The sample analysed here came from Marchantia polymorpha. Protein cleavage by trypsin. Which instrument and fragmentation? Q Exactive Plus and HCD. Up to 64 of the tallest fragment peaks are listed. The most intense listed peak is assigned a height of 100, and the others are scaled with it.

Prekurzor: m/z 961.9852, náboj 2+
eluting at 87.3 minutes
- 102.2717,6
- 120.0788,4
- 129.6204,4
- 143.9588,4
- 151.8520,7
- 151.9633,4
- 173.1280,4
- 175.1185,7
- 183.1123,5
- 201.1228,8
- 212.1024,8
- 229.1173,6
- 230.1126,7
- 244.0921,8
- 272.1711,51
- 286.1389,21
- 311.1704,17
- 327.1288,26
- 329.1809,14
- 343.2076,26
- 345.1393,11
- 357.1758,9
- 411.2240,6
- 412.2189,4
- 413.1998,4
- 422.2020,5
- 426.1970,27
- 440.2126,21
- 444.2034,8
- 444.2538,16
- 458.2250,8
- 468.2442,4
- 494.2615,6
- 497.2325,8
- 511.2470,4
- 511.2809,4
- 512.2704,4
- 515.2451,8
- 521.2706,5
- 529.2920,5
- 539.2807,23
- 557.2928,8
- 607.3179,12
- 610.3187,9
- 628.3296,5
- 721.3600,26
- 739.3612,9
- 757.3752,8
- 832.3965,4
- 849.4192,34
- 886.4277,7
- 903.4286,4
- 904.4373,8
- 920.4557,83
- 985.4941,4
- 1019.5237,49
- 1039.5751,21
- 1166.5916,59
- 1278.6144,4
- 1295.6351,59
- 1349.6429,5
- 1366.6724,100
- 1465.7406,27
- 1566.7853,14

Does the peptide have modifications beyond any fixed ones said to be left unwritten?
No, none.

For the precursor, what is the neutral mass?
1921.956 Da, from (m/z − 1.00728) × 2.

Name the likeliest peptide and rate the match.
{"LDGATVAEFVAQNYTAPR": "very high, 99%"}

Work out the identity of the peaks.
1366.6724 y12 | 920.4557 y8 | 1166.5916 y10 | 1295.6351 y11 | 272.1711 y2 | 1019.5237 y9 | 849.4192 y7 | 1465.7406 y13 | 343.2076 y3 | 721.3600 y6 | 539.2807 b6-H2O | 440.2126 b5-H2O | 286.1389 b3 | 444.2538 y4 | 329.1809 a4 | 1566.7853 y14 | 607.3179 y5 | 345.1393 int DGAT | 357.1758 b4 | 610.3187 b7-H2O | 739.3612 b8-H2O | 201.1228 a2 | 557.2928 b6 | 458.2250 b5 | 244.0921 int DGA | 212.1024 int GAT-H2O | 904.4373 b9 | 757.3752 b8 | 230.1126 int GAT | 886.4277 b9-H2O | 175.1185 y1 | 229.1173 b2 | 1349.6429 y12-NH3 | 628.3296 b7 | 120.0788 imm(F) | 832.3965 y7-NH3 | 1278.6144 y11-NH3 | 985.4941 b10-H2O | 903.4286 y8-NH3

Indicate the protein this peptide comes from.
Alpha-MPP (AXG93_2931s1140, A0A176VX73), residues 246 to 263.

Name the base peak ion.
Peak at m/z 1366.6724, assigned y12: the last 12 residues (AEFVAQNYTAPR), charge 1+.

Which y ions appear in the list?
y1, y2, y3, y4, y5, y6, y7, y8, y9, y10, y11, y12, y13 and y14.

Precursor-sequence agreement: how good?
Theory gives m/z 961.9840; the error is then +1.3 ppm.